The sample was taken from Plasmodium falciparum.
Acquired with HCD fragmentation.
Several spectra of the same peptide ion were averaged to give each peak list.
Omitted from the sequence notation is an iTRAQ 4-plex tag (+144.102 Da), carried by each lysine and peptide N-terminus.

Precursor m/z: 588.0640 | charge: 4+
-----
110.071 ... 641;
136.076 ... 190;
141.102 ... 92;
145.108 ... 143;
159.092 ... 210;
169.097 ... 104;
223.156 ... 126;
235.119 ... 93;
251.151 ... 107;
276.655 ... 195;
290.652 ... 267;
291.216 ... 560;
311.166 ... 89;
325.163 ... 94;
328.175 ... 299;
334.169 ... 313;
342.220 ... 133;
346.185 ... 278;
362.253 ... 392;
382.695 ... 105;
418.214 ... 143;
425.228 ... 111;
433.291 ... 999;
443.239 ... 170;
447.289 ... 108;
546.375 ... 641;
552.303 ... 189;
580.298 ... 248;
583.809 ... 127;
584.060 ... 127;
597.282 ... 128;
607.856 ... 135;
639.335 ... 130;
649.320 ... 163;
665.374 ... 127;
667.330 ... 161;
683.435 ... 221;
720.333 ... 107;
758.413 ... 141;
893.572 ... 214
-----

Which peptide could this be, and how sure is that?
GGSPHSPAWNGYTPLHIAAK (firm, 99%)

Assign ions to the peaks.
110.07 = imm(H); 136.08 = imm(Y); 141.10 = internal PA-CO; 145.11 = tag ion; 159.09 = imm(W); 169.10 = internal PA; 223.16 = internal LH-CO; 235.12 = internal PH; 251.15 = internal LH; 290.65 = b5(2+); 291.22 = y1; 325.16 = b6-H2O(2+); 328.18 = b3-H2O; 334.17 = b6(2+); 342.22 = y5(2+); 346.19 = b3; 362.25 = y2; 382.70 = b7(2+); 418.21 = b8(2+); 425.23 = b4-H2O; 433.29 = y3; 443.24 = b4; 447.29 = y7(2+); 546.38 = y4; 552.30 = a5; 580.30 = b5; 583.81 = precursor-NH3(4+); 584.06 = precursor-NH3(4+)+i; 607.86 = y10(2+); 639.34 = a6; 649.32 = b6-H2O; 667.33 = b6; 683.44 = y5; 720.33 = b13-NH3(2+); 893.57 = y7

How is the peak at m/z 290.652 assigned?
The identity of the m/z 290.652 peak is b5(2+): the first 5 residues (GGSPH), charge 2+.

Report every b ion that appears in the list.
b3, b4, b5, b6, b7 and b8.

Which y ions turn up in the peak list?
y1, y2, y3, y4, y5, y7 and y10.